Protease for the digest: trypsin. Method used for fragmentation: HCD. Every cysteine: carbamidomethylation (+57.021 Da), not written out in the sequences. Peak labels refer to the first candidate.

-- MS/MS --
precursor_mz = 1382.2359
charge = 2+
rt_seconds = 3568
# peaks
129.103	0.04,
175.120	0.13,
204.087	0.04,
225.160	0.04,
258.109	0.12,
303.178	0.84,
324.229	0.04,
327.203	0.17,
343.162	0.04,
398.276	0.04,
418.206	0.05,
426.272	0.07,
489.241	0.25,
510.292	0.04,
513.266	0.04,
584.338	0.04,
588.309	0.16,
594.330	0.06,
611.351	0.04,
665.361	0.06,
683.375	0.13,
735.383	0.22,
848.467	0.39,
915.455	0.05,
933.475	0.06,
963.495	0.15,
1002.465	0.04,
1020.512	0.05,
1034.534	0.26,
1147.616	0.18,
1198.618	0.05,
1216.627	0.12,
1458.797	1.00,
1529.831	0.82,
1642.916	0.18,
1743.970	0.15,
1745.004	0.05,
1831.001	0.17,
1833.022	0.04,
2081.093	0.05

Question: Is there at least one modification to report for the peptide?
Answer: No, nothing to report.

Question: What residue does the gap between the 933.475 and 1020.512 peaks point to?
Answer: The gap is 87.037, which matches serine (S), residue mass 87.032.

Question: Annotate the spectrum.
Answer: y1 175.120 | y2 303.178 | y3 418.206 | y4 489.241 | y5 588.309 | y6 735.383 | y7 848.467 | y8 963.495 | y9 1034.534 | y10 1147.616 | y13 1458.797 | y14 1529.831 | y15 1642.916 | y16 1743.970 | y17 1831.001 | y19 2081.093 | b4 327.203 | b5 426.272 | b8 683.375 | b10 933.475 | b11 1020.512 | b7-H2O 594.330 | b8-H2O 665.361 | b10-H2O 915.455 | b13-H2O 1216.627 | a5 398.276 | int(GEA) 258.109 | int(GVGE) 343.162

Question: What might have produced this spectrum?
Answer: GLVGVGEASYSTIAPTLIADLFVADQR (0.99)